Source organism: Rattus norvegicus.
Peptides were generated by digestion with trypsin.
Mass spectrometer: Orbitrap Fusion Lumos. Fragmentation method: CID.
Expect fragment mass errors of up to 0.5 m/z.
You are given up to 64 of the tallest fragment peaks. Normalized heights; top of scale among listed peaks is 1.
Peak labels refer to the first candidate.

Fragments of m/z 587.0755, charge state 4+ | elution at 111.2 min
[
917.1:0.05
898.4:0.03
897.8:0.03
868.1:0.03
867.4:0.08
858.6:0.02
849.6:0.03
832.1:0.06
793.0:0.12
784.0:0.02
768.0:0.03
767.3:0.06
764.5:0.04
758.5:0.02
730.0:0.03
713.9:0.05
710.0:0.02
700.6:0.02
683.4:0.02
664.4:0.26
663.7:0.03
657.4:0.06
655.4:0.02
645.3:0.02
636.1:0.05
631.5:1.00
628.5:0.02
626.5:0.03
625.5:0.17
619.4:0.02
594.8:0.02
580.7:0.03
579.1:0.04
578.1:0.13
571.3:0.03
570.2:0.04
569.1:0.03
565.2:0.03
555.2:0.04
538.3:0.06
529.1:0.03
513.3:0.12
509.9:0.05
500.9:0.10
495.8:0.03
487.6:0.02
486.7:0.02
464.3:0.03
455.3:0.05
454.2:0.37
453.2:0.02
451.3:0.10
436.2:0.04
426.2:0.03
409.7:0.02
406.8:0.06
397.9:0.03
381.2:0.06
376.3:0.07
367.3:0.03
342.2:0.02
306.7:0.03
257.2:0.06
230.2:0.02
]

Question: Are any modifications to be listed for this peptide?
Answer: Yes, report a TMT 6/10/11-plex tag on the N-terminus and a TMT 6/10/11-plex tag on K18.

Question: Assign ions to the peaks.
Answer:
y1 +K[TMT6plex]: 376.3
y2 +H: 513.3
y4 +AV: 683.4
y10 2+: 664.4
y11 2+ +V: 713.9
y12 2+ +T: 764.5
y13 2+ +G: 793.0
y14 2+ +I: 849.6
y16 3+ +PP: 631.5
b2 +[TMT6plex]-SH: 454.2
y16-H2O 3+: 625.5
b7-H2O 2+: 451.3
b8-H2O 2+: 500.9
b2 isotope: 455.3

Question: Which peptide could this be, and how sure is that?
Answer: [TMT6plex]-SHPPIGTVGLTEDEAVHK[TMT6plex]
Est. probability: 0.99
Other candidates: none close